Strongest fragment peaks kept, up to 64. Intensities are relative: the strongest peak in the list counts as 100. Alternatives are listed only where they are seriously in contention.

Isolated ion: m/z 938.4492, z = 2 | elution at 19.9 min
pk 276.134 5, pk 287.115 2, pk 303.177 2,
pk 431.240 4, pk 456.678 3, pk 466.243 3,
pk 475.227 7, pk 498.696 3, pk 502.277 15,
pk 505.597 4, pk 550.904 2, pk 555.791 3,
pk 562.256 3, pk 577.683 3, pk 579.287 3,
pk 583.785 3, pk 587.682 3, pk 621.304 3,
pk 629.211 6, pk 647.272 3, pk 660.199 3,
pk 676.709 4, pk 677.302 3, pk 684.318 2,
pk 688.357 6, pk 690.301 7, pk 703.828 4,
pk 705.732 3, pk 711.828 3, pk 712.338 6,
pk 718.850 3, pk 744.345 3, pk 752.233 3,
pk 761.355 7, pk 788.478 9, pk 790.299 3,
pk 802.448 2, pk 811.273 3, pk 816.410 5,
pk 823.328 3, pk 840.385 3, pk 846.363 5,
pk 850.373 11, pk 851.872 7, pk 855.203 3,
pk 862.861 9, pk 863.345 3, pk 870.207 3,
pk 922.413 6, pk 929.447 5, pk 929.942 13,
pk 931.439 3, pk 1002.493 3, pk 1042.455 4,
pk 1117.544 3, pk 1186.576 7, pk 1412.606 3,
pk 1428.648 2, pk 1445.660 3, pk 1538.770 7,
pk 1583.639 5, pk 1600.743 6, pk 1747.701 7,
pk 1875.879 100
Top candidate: FQSQAQANGQQWAQQR - 0.99
PTMs: none
Molecular formula: C79H118N28O26
Error: +3.5 ppm
Backbone bonds with an ion: 9 of 15
Taxon: Flavobacterium johnsoniae
Observed mass: 1874.884 Da
Order not shown by the fragments: F1-Q2, S3-A5, N8-Q10, Q15-R16
Peaks accounted for: prec = 1875.88, y4 = 502.28, prec-NH3++ = 929.94, y10 = 1186.58, b7 = 761.36, y5 = 688.36, y14 = 1600.74, b2 = 276.13, prec-H2O++ = 929.45, y6 = 816.41, y3 = 431.24, b10-H2O = 1042.46, b5 = 562.26, b7-NH3 = 744.35, b13 = 1445.66, y2 = 303.18, b13-NH3 = 1428.65

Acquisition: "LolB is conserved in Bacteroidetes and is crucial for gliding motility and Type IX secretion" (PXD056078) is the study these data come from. Sample: Flavobacterium johnsoniae. Enzyme: trypsin. Tandem mass spectra were obtained on timsTOF Pro.